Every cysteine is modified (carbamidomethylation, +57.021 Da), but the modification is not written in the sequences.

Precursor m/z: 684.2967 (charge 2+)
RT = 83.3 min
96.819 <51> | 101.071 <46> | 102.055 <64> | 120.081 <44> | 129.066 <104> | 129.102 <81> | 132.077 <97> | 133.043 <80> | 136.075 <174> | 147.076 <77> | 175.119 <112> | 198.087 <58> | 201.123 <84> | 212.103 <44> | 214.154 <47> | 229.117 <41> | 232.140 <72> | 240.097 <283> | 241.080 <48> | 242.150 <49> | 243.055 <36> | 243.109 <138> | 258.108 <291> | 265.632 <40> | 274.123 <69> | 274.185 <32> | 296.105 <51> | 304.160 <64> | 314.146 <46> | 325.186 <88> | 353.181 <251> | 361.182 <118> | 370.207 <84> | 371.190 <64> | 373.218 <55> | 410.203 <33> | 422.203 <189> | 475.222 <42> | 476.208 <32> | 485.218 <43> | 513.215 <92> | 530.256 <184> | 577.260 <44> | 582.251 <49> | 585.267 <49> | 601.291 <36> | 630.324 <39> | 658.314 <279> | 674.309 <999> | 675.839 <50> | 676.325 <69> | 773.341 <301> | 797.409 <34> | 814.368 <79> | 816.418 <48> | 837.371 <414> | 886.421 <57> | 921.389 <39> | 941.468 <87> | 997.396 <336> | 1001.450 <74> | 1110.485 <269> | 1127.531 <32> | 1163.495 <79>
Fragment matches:
y1 +R: 175.119
y2 +G: 232.140
y3 +E: 361.182
y4 +D: 476.208
y5 +T: 577.260
y6 +P: 674.309
y7 +Y: 837.371
y8 +C: 997.396
y9 +L: 1110.485
b2 +EQ: 258.108
b3 +L: 371.190
b2-H2O: 240.097
b2-NH3: 241.080
b3-H2O: 353.181
b4-H2O: 513.215
a1: 102.055
int. QL-CO: 214.154
int. QL: 242.150
int. LC: 274.123
immonium Q: 101.071
immonium C(cam): 133.043
immonium Y: 136.075
Candidates, best first:
1) EQLCYPTDEGR | 99%
Chemical formula: C56H86N16O22S
Precursor mass error: -2.5 ppm
Cleavages seen: 9 of 10
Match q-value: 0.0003
Precursor neutral mass: 1366.579 Da

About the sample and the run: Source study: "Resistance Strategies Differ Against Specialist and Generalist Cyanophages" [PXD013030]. Digestion of the proteins employed trypsin. The fragmentation method was HCD, and the measurements were made on Q Exactive.